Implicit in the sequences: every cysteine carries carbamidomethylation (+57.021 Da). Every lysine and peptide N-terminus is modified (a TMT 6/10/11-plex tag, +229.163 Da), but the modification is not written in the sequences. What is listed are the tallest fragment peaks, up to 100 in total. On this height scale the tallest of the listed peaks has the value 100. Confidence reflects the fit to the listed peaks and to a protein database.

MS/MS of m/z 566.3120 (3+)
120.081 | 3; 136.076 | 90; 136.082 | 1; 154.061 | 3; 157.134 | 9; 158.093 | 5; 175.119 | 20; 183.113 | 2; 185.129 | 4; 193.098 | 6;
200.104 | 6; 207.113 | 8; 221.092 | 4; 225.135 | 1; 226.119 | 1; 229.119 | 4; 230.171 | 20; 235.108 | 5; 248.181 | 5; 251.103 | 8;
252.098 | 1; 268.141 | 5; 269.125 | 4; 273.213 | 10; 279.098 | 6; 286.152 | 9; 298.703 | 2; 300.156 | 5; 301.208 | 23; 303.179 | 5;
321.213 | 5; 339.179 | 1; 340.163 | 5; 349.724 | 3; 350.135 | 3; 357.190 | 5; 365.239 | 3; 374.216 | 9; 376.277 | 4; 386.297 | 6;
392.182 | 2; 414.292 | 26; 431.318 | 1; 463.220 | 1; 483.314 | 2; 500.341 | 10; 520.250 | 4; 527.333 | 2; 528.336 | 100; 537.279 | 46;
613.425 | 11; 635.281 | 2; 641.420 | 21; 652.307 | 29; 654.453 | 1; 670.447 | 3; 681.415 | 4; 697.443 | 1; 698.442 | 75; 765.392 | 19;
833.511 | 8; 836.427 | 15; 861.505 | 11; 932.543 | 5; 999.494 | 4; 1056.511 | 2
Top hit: ALNLGYALDYAQR - 99%
Modified residues: only the fixed ones | Calculated monoisotopic mass: 1695.9147 Da | Mass error: -0.3 ppm | Matched intensity: 92% | Backbone bonds with an ion: 12 of 12 | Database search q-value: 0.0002 | Source protein: Collagen alpha-3(VI) chain (COL6A3, P12111) | Location: 913-925 | Neutral mass: 1695.914 Da
Annotation: b3 at 528.336 | immonium Y at 136.076 | b5 at 698.442 | y4 at 537.279 | y5 at 652.307 | b2 at 414.292 | b1 at 301.208 | b4 at 641.420 | y1 at 175.119 | whole tag at 230.171 | y6 at 765.392 | y7 at 836.427 | a4 at 613.425 | b6 at 861.505 | a3 at 500.341 | a1 at 273.213 | y2-NH3 at 286.152 | y3 at 374.216 | int(AL-CO) at 157.134 | int(DY-CO) at 251.103 | a6 at 833.511 | int(YA-CO) at 207.113 | int(DY) at 279.098 | int(GY-CO) at 193.098 | a2 at 386.297 | int(AQ) at 200.104 | int(YA) at 235.108 | y1-NH3 at 158.093 | b7 at 932.543 | y2 at 303.179 | int(ALD) at 300.156 | y3-NH3 at 357.190 | y8 at 999.494 | b5-NH3 at 681.415 | int(GY) at 221.092 | y4-NH3 at 520.250 | int(AL) at 185.129 | int(LD) at 229.119 | int(DYA) at 350.135 | a5 at 670.447 | y9 at 1056.511 | y5-NH3 at 635.281 | int(LDY) at 392.182 | int(YALD) at 463.220

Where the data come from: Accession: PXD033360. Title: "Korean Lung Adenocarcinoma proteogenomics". Origin (species): Homo sapiens. Sample details: material: lung tissue; clinical group: never-smoker lung adenocarcinoma without EGFR or ALK alteration; extract: tryptic peptides, high-pH reversed-phase fraction, global proteome; fraction: 4. Peptides were generated by digestion with trypsin. Note that the data were acquired on Q Exactive with HCD fragmentation.